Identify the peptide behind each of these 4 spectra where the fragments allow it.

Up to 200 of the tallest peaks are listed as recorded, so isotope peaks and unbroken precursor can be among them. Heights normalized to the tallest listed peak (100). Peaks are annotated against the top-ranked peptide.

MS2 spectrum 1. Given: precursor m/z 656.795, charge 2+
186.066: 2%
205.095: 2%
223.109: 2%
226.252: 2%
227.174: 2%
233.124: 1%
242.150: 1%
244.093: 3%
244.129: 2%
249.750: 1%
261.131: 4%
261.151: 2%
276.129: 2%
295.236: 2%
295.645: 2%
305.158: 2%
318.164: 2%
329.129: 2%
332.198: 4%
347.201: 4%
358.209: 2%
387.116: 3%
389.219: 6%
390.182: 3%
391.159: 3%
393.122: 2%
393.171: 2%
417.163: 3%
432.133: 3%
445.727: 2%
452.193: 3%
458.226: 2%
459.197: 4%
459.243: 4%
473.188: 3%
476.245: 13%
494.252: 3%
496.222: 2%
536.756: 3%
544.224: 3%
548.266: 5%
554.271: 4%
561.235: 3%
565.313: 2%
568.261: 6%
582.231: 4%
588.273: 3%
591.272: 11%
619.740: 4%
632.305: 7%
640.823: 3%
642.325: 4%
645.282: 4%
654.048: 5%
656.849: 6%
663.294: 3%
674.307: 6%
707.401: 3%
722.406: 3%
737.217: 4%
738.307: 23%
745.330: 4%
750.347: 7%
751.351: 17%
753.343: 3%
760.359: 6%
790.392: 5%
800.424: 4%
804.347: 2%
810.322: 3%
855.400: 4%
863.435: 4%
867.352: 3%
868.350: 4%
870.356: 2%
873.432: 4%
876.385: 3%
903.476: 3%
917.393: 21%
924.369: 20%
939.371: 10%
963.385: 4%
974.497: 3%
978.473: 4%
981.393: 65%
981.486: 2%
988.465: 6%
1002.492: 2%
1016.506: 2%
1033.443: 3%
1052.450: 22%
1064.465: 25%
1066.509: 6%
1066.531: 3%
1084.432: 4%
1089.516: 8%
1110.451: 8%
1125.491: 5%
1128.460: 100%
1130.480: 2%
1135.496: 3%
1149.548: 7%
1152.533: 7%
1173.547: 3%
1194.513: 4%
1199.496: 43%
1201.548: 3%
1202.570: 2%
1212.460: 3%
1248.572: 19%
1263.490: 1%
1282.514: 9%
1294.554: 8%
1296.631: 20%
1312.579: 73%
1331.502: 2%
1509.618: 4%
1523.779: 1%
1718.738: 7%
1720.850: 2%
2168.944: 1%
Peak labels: 347.201 = y3; 476.245 = y4; 591.272 = y5; 738.307 = y6; 867.352 = y7; 924.369 = y8; 981.393 = y9; 1128.460 = y10; 1199.496 = y11; 332.198 = b3; 389.219 = b4; 674.307 = y6-CH4SO; 917.393 = y9-CH4SO; 963.385 = y9-H2O; 1064.465 = y10-CH4SO; 1110.451 = y10-H2O; 1135.496 = y11-CH4SO; 1312.579 = precursor; 244.093 = internal GGE; 391.159 = internal FGGE; 417.163 = internal DEAT
Suggested sequence: IAFGGEM[Oxidation]DEATR [confident, 99%]

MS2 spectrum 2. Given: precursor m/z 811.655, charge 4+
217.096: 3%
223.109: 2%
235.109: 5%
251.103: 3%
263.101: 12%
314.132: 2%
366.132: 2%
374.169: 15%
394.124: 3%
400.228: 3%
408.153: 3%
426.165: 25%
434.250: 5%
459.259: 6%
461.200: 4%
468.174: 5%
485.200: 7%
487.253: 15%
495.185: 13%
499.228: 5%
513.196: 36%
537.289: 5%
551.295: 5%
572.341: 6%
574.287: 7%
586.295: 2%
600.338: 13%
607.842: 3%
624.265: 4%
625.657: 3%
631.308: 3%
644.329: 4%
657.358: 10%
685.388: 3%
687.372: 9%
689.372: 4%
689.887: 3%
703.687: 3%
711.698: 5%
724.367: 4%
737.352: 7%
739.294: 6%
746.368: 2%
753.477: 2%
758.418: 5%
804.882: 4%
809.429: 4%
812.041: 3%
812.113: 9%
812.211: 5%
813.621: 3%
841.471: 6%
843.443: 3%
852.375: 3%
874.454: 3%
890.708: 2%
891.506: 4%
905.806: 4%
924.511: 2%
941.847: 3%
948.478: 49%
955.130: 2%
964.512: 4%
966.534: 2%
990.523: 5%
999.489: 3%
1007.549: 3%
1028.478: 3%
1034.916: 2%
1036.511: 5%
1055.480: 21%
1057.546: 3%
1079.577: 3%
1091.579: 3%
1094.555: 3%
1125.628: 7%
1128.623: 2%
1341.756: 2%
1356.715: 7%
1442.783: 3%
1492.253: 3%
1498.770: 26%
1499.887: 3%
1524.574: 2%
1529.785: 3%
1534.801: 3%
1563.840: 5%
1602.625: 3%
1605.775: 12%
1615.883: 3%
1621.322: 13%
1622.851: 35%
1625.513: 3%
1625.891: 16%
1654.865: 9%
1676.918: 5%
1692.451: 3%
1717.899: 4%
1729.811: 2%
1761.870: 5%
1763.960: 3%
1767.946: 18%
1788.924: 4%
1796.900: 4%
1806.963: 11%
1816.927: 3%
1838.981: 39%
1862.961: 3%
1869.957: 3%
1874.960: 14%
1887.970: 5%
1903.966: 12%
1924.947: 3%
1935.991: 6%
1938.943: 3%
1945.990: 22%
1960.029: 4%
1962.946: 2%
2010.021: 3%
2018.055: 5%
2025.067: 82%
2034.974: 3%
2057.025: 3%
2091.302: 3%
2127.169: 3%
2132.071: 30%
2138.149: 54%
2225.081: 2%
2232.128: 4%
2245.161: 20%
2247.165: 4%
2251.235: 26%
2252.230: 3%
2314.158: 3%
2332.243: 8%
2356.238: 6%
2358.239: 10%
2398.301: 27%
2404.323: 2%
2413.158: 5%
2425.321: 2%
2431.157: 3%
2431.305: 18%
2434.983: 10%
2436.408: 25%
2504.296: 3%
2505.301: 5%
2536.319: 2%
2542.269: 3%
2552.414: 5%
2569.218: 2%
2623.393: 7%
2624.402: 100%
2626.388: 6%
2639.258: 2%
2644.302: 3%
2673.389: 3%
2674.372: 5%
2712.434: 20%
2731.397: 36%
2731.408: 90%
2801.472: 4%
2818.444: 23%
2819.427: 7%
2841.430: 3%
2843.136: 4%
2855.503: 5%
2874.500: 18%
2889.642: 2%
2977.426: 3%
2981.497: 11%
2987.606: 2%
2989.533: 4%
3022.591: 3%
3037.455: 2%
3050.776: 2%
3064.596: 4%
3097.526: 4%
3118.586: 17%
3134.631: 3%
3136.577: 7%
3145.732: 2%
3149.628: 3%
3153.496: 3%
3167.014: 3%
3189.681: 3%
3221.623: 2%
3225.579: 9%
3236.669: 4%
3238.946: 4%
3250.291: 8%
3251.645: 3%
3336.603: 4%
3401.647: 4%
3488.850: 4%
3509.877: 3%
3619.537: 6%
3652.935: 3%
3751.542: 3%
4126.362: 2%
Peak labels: 1605.775 = y13; 1761.870 = y14; 1874.960 = y15; 625.657 = y15+++; 1945.990 = y16; 2132.071 = y17; 2245.161 = y18; 2358.239 = y19; 2731.408 = y22; 2818.444 = y23; 2981.497 = y24; 263.101 = b2; 426.165 = b3; 513.196 = b4; 739.294 = b6; 746.368 = y12-NH3++; 2801.472 = y23-NH3; 408.153 = b3-H2O; 495.185 = b4-H2O; 1717.899 = b14-H2O; 2413.158 = b20-NH3; 235.109 = a2; 485.200 = a4; 314.132 = internal SPE; 461.200 = internal SPEF; 2819.427 = y23 isotope
Suggested sequence: FDYSPEFLLWALRPPGWLLQWHC[Carbamidomethyl]GVR [likely, 80%]

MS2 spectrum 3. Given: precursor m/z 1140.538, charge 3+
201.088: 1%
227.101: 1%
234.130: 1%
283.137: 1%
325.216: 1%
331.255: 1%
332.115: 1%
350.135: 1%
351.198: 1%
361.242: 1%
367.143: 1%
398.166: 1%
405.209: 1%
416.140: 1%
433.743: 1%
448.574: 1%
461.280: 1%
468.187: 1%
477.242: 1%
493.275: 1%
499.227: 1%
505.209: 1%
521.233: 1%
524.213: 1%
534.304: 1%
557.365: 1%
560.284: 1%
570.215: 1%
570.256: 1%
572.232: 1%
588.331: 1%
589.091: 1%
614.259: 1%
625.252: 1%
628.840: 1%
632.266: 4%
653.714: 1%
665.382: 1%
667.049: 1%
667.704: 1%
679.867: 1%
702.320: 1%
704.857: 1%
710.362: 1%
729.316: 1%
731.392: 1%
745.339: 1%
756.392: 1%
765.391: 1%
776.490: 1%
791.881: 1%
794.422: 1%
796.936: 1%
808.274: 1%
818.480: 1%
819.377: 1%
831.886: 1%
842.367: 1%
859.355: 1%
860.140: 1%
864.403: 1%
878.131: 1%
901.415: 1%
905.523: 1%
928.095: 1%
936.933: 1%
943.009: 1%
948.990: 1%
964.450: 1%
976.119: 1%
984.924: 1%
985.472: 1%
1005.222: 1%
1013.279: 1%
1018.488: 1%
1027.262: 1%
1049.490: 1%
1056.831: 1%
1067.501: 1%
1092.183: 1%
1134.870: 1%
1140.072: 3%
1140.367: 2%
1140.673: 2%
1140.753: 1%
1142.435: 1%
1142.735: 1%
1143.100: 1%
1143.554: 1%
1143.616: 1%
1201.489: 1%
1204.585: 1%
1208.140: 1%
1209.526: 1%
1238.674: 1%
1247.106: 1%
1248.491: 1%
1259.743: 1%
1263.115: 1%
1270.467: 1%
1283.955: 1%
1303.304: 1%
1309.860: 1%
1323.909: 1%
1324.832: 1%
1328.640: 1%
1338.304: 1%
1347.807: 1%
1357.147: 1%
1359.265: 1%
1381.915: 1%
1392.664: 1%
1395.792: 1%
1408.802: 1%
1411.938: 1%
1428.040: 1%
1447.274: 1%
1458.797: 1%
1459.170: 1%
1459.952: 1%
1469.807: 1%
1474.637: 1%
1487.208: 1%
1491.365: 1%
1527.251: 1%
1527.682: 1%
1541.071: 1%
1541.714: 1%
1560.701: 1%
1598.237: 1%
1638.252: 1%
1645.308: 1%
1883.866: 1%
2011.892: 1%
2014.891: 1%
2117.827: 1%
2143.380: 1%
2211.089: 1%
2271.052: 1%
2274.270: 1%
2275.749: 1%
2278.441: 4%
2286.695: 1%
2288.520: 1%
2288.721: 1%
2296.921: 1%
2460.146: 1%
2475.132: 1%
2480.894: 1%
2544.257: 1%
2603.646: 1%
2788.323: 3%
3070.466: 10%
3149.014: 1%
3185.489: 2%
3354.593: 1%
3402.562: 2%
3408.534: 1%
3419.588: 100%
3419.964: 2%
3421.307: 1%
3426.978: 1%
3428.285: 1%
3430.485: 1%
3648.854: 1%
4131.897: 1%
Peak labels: 361.242 = y3; 557.365 = y5; 704.857 = y12++; 1049.490 = y17++; 2211.089 = y18; 2544.257 = y21; 2788.323 = y23; 1487.208 = y25++; 3070.466 = y26; 3185.489 = y27; 350.135 = b3; 632.266 = b6; 729.316 = b7; 1209.526 = b11; 2011.892 = b17; 1527.251 = y26-NH3++; 614.259 = b6-H2O; 1134.870 = precursor-NH3+++; 3419.588 = precursor
Suggested sequence: FSDPGQPM[Oxidation]SFVLEFHFEPNDYFTNPVLTK [possible, 60%]

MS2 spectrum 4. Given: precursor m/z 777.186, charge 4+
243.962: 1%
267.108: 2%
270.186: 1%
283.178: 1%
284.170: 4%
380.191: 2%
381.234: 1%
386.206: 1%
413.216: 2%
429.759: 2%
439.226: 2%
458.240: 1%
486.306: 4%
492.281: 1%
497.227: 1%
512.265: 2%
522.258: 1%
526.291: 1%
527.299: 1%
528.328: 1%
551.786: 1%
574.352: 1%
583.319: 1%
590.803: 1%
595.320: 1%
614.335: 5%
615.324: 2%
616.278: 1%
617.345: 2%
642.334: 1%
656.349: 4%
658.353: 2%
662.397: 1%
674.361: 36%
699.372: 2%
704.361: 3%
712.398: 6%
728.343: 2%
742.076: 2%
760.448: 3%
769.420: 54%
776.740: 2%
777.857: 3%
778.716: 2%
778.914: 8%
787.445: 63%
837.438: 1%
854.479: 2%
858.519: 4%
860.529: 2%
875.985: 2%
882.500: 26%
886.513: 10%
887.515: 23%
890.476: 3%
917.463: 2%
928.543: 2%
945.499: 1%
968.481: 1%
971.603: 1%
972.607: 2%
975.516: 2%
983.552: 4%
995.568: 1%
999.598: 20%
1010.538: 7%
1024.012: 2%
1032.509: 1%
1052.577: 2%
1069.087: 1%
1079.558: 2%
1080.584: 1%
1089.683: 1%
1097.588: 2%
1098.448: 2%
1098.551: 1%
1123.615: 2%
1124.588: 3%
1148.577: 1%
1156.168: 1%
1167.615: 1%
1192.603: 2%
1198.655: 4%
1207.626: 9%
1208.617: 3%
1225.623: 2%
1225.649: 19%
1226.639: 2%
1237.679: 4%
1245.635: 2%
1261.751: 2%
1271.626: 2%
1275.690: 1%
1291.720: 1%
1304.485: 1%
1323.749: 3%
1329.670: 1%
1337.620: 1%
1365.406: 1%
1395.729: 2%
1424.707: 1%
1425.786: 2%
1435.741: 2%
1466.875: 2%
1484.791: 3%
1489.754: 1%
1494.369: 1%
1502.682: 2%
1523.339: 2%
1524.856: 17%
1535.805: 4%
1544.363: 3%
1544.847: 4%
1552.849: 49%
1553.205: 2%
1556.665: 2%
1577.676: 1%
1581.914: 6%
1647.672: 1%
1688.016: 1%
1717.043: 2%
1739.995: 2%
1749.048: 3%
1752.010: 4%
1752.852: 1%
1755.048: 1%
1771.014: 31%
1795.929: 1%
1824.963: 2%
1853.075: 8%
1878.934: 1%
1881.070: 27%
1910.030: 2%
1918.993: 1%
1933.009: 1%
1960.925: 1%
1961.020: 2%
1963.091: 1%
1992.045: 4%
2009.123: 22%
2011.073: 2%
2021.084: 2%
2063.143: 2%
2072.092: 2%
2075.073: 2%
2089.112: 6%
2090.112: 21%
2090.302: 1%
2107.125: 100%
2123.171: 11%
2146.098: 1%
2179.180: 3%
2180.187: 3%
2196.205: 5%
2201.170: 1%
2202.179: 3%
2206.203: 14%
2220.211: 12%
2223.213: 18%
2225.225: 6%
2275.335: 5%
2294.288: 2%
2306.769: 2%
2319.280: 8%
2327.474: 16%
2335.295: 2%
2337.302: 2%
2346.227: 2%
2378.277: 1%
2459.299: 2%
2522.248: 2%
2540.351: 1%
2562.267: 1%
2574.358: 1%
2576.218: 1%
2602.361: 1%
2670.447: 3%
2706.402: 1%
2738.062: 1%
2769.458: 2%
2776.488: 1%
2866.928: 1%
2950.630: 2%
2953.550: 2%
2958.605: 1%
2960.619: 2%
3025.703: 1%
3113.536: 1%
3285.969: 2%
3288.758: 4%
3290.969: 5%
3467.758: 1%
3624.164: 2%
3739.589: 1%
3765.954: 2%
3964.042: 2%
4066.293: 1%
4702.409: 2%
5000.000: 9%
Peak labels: 284.170 = y2; 413.216 = y3; 712.398 = y6; 769.420 = y7; 882.500 = y8; 983.552 = y9; 492.281 = y9++; 1097.588 = y10; 1225.649 = y11; 1795.929 = y15; 2107.125 = y18; 2220.211 = y19; 2319.280 = y20; 617.345 = b5; 674.361 = b6; 787.445 = b7; 886.513 = b8; 999.598 = b9; 1466.875 = b13; 1581.914 = b14; 1881.070 = b16; 2009.123 = b17; 2123.171 = b18; 742.076 = b19+++; 2337.302 = b20; 595.320 = y5-H2O; 1992.045 = y17-H2O; 2089.112 = y18-H2O; 2090.112 = y18-NH3; 2202.179 = y19-H2O; 656.349 = b6-H2O; 875.985 = b15-NH3++; 2206.203 = b19-H2O; 858.519 = a8; 971.603 = a9; 1853.075 = a16; 267.108 = internal EH; 380.191 = internal LEH; 386.206 = internal NTLG; 583.319 = internal PTLRD
Suggested sequence: RYPLSGLVLPTLRDWIQNTLGVSLEHK [confident, 99%]

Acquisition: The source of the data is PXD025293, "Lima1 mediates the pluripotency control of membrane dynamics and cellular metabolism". Sample organism: Mus musculus. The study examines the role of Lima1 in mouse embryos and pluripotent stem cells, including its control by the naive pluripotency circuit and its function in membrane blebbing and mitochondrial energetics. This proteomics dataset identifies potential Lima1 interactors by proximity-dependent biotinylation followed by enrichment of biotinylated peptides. enzyme=trypsin. Acquired on timsTOF Pro. Peaks come from MaxQuant's processed lists, in which most multiply charged fragments are given as 1+.